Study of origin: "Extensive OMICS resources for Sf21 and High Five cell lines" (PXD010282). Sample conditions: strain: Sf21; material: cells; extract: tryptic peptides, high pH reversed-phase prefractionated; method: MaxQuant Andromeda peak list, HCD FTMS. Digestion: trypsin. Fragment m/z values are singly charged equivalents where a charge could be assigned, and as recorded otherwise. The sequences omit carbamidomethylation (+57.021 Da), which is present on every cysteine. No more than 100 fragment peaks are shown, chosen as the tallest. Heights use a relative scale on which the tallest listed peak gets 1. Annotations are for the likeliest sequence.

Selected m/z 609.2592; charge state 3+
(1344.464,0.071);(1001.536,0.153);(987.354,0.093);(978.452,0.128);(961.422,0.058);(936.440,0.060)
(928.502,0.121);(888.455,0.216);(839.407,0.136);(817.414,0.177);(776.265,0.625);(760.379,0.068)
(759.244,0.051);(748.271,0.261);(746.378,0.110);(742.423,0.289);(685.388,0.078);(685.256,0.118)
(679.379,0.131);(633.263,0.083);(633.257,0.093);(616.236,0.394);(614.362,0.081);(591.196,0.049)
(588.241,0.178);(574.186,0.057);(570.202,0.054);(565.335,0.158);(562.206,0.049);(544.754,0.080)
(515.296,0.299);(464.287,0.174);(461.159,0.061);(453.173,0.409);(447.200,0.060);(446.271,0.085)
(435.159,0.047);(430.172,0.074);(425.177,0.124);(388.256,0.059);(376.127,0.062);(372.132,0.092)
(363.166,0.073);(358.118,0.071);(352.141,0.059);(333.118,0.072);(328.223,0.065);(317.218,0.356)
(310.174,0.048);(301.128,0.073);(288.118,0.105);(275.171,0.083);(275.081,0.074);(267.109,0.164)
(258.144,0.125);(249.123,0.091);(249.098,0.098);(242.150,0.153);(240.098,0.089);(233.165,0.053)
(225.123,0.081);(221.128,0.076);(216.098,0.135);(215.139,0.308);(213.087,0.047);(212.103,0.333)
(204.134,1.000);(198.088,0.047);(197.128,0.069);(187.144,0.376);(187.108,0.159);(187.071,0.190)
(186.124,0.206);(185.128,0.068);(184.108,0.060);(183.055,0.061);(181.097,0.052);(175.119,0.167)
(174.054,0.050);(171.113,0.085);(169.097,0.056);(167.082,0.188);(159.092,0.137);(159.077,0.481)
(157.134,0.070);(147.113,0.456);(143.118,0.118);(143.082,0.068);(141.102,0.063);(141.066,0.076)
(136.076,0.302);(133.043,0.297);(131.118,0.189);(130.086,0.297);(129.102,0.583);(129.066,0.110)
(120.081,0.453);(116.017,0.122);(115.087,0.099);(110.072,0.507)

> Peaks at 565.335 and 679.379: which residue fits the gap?
Measured gap 114.044 versus residue mass 114.043: a match to asparagine (N).

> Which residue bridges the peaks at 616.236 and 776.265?
The two peaks differ by 160.029; this matches cysteine (C) with carbamidomethylation, residue mass 160.031.

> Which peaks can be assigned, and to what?
147.113,y1
204.134,y2
317.218,y3
464.287,y4
565.335,y5
679.379,y6
839.407,y7
187.071,b2
453.173,b4
616.236,b5
776.265,b6
987.354,b8
129.102,y1-H2O
130.086,y1-NH3
186.124,y2-H2O
187.108,y2-NH3
435.159,b4-H2O
1344.464,b11-H2O
159.077,a2
288.118,a3
425.177,a4
588.241,a5
748.271,a6
143.118,internal-IG-CO
171.113,internal-IG
184.108,internal-PN-CO
198.088,internal-NT-H2O
212.103,internal-PN
216.098,internal-NT
221.128,internal-TF-CO
249.098,internal-EH-H2O
249.123,internal-TF
267.109,internal-EH
275.081,internal-NC
301.128,internal-HY
358.118,internal-CNT-H2O
363.166,internal-NTF
372.132,internal-CPN
376.127,internal-CNT
430.172,internal-EHY
461.159,internal-HYC
110.072,imm. H
120.081,imm. F
133.043,imm. C(cam)
136.076,imm. Y

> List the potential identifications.
1) DAEHYCPNCNTFIGK (confidence 99%)

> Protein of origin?
Lipopolysaccharide-induced tumor necrosis factor-alpha factor homolog (LOC118275612, A0A2H1WQ02, Spodoptera frugiperda), residues 157 to 171 (other genes whose proteins hold it: 1).